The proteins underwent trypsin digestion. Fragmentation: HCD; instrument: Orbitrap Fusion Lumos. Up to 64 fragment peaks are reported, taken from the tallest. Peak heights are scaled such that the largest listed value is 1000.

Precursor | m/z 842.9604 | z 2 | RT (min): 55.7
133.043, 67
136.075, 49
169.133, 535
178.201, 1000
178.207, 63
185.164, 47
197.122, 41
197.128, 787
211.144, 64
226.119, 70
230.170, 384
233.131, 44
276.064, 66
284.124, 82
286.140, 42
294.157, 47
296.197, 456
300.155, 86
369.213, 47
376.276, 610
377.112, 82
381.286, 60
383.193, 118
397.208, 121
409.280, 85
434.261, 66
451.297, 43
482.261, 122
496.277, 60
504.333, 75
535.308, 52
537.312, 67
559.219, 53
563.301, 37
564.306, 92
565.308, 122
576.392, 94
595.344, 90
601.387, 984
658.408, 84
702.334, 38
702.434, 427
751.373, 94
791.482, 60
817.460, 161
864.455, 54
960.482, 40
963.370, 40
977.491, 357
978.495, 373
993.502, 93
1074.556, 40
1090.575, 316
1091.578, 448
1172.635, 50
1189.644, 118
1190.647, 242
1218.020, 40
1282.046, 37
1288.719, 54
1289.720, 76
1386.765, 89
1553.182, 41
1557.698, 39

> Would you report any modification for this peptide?
Yes, list carbamidomethylation on C8 and a TMT 6/10/11-plex tag on K13.

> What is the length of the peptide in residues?
The peptide has 13 residues.

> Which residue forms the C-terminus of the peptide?
K, that is, lysine.

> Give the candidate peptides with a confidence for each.
ADIPVVIC(cam)DTPQK(tmt), confident

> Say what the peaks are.
ion	m/z
immonium C(cam)	133.04
intact tag	230.17
internal PVV	296.20
b(3)	300.16
a(4)	369.21
y(1)	376.28
internal C(cam)DT	377.11
b(4)	397.21
internal IPVV	409.28
b(5)	496.28
y(2)	504.33
b(6)	595.34
y(3)	601.39
y(4)	702.43
y(5)	817.46
y(6)	977.49
y(6) iso1	978.50
y(7)	1090.58
y(8)	1189.64
y(9)	1288.72
y(9) iso1	1289.72